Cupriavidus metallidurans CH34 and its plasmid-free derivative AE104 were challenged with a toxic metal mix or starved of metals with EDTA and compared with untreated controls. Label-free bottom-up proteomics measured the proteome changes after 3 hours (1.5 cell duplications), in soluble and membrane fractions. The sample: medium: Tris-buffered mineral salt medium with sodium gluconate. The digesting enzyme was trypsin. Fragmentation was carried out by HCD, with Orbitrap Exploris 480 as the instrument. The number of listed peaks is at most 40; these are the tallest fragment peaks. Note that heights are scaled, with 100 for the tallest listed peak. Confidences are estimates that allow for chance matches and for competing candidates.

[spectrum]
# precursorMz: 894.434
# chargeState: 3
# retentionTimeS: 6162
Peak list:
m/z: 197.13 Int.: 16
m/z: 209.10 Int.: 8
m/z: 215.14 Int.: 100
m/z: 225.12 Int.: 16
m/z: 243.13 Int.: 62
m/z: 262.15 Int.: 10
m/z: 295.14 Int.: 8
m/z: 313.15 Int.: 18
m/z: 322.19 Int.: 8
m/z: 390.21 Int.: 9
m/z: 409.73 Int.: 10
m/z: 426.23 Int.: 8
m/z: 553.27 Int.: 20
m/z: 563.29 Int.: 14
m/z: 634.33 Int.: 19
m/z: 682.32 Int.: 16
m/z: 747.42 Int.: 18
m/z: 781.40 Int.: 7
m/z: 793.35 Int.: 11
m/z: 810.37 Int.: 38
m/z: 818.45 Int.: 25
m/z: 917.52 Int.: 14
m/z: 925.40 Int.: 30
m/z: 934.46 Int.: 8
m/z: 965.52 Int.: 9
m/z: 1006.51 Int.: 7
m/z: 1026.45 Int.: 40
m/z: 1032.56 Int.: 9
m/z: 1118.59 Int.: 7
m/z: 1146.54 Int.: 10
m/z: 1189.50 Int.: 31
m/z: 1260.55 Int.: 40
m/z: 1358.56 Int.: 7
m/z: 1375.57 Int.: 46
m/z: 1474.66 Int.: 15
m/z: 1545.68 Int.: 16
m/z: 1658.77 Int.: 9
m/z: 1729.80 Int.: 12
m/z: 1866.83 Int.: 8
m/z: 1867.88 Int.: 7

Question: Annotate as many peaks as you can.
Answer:
262.15 y2 +SR
553.27 y4 +YQ
682.32 y5 +E
810.37 y6 +Q
925.40 y7 +D
1026.45 y8 +T
1189.50 y9 +Y
1260.55 y10 +A
1375.57 y11 +N(deam)
1545.68 y13 +AV
1658.77 y14 +L
1729.80 y15 +A
243.13 b2 +EL
390.21 b3 +F
1146.54 b20++
793.35 y6-NH3
1358.56 y11-NH3
225.12 b2-H2O
1118.59 b10-H2O
215.14 a2
209.10 HA internal
295.14 PSQ-H2O internal
313.15 PSQ internal
322.19 IHA internal
426.23 PSQI internal
563.29 PSQIH internal
634.33 PSQIHA internal

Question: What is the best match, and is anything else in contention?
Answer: ELFPSQIHALAVN(deam)AYTDQEYQSR - 0.99